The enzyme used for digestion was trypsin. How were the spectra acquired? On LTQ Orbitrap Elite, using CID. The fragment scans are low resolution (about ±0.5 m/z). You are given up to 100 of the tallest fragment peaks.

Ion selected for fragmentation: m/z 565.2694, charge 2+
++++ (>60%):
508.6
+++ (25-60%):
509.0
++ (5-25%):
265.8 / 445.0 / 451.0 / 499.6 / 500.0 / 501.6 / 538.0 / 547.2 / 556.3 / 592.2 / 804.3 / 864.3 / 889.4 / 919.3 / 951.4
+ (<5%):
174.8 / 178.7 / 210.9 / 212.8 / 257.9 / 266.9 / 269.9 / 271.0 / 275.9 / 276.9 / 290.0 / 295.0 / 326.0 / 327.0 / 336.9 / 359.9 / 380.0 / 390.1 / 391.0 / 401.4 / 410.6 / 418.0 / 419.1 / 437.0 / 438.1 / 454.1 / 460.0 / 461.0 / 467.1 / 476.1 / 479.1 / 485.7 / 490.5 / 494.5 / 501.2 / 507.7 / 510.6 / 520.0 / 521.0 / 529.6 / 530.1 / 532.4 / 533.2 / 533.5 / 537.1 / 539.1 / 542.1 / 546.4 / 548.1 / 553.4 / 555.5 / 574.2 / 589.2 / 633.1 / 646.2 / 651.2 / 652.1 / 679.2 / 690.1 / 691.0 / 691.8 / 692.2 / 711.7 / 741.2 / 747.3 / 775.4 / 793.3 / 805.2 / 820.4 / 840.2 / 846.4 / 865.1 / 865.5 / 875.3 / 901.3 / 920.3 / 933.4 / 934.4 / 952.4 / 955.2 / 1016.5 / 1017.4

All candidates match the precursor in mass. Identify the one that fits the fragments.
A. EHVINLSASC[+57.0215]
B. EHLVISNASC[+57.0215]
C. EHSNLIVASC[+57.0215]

B

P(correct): 99%
Fragment assignments: 265.8: y2 | 336.9: y3 | 451.0: y4 | 479.1: b4 | 538.0: y5 | 539.1: y5 iso1 | 556.3: precursor-18^2 | 592.2: b5 | 651.2: y6 | 652.1: y6 iso1 | 679.2: b6 | 793.3: b7 | 864.3: b8 | 933.4: b9-18 | 951.4: b9 | 952.4: b9 iso1